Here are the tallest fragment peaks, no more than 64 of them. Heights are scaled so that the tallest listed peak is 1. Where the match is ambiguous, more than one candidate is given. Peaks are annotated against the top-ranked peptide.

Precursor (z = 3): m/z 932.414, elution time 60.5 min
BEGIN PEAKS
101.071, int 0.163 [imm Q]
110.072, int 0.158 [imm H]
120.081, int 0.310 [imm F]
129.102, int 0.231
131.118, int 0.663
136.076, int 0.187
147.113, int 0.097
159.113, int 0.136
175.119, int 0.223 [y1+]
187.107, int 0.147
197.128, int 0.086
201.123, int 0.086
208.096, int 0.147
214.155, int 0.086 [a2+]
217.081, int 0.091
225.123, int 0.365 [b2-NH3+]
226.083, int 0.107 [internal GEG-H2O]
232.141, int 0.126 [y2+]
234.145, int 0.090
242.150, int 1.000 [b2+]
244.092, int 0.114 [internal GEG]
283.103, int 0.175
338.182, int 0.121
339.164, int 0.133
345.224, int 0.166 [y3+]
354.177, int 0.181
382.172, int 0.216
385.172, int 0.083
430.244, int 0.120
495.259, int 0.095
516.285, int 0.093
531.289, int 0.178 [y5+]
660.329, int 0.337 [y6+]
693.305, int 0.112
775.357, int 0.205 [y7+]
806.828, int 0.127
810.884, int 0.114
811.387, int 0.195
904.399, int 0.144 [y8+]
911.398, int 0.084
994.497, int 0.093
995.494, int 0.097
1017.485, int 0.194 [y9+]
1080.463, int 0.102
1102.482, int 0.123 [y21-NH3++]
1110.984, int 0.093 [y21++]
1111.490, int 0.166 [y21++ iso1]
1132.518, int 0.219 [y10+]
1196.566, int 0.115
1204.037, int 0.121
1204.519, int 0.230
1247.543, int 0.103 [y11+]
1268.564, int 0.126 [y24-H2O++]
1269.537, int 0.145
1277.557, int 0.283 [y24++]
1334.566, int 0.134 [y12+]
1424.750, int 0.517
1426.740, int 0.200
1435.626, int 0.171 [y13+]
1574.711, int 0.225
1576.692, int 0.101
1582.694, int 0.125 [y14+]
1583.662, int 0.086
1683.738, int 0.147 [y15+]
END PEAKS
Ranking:
  LQFGEGGANTHTFTSDDLEDEGEIGR, high
Modifications: none; Formula: C117H175N33O47; Monoisotopic mass: 2794.2318 Da; Share of listed intensity explained: 49%; Bond coverage: 16 of 25; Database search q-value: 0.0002; Protein: mitogen-activated protein kinase kinase (Mkk4, Q7KPK6); Position in protein: 105-130; Neutral mass: 2794.220 Da

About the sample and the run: Sample from Drosophila melanogaster. Protein digestion was performed with trypsin. Instrument: Q Exactive, HCD.